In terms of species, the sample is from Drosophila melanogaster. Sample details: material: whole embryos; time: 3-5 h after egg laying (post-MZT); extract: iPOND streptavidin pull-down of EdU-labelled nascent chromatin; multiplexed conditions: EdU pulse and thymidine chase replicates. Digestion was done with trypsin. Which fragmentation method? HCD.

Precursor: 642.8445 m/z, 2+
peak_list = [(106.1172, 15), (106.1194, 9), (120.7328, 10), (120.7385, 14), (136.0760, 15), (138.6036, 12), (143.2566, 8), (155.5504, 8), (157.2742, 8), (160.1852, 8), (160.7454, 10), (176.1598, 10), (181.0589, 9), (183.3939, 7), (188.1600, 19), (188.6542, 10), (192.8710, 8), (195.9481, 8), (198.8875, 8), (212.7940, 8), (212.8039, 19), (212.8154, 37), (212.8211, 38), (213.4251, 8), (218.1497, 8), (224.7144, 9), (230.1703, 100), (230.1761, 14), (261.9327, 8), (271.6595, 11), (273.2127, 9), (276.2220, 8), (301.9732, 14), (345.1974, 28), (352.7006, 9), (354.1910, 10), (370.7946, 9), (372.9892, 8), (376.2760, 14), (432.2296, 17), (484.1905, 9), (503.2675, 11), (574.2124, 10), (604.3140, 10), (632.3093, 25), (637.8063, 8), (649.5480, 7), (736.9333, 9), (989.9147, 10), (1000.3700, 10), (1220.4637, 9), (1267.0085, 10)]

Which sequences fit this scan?
[TMT6plex]-DSAEYNK[TMT6plex] (prob. 0.95)

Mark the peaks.
376.2760: y1, 345.1974: b1, 432.2296: b2, 503.2675: b3, 632.3093: b4, 604.3140: a4, 136.0760: imm Y, 230.1703: intact tag

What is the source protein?
Protein DEK (Dek, Q8T0D3), residues 277 to 283.